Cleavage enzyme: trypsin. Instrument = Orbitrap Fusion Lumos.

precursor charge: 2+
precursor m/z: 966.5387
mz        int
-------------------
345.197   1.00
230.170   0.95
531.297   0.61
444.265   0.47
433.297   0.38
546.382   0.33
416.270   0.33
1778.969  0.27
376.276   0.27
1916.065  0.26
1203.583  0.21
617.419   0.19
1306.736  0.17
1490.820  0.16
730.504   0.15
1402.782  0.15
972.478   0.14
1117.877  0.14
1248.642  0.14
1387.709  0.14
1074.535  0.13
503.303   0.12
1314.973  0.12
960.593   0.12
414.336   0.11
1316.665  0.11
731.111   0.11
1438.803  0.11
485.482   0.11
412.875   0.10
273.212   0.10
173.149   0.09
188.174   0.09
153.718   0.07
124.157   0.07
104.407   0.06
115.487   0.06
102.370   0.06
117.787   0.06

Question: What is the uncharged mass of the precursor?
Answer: Result 1931.063 Da; calc: (m/z − 1.00728) × 2.

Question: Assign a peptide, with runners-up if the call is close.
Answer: (+229.16)-DVSPSQETELALGK(+229.16)
Certainty: 0.99
Alternative assignments: none found

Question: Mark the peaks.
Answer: 376.276 -> y_1, 433.297 -> y_2, 546.382 -> y_3, 617.419 -> y_4, 730.504 -> y_5, 960.593 -> y_7, 345.197 -> b_1, 444.265 -> b_2, 531.297 -> b_3, 972.478 -> b_7, 416.270 -> a_2, 503.303 -> a_3, 230.170 -> whole tag

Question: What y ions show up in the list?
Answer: y1, y2, y3, y4, y5 and y7.

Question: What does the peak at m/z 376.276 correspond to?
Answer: The ion observed at m/z 376.276 is y_1. It represents the last residue (K), charge 1+.

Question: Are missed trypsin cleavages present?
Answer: Zero.